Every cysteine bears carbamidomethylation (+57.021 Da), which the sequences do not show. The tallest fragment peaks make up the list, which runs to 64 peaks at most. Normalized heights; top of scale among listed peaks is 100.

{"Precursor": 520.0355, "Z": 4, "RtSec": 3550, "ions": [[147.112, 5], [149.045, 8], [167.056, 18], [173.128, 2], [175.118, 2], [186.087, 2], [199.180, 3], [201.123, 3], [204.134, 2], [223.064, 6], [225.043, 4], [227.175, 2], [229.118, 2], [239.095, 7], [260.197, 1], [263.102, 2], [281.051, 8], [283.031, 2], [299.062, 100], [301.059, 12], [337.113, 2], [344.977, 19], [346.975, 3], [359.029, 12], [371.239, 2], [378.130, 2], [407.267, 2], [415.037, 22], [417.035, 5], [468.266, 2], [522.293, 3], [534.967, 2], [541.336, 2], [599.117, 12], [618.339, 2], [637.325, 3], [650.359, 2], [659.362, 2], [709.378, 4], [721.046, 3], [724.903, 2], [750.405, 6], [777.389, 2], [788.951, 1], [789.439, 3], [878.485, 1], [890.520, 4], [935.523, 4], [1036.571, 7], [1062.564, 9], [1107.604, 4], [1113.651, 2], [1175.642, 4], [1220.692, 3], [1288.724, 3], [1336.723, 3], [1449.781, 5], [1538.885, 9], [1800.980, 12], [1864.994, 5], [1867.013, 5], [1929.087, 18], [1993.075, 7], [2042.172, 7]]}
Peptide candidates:
1. ANDTVKIDLATGKIDDFIK (90%)
Mass error: +1.3 ppm; Explained intensity: 12%; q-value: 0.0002; Precursor neutral mass: 2076.113 Da; Residues the ladder does not order: A1-N2, D3-V5, I7-D8, G12-K13
Fragment ions: [(147.112, "y1"), (260.197, "y2"), (407.267, "y3"), (204.134, "y3++"), (522.293, "y4"), (637.325, "y5"), (750.405, "y6"), (935.523, "y8"), (468.266, "y8++"), (1036.571, "y9"), (1107.604, "y10"), (1220.692, "y11"), (724.903, "y13++"), (788.951, "y14++"), (186.087, "b2"), (659.362, "y12-H2O++")]

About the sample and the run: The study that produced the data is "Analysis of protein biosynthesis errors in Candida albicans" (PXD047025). Organism: Candida albicans. The sample: strain: T0; genotype: wild type; material: cells; medium: YPD; time: exponential phase (OD 1.0-1.5). Protease: trypsin. The instrument used was Q Exactive.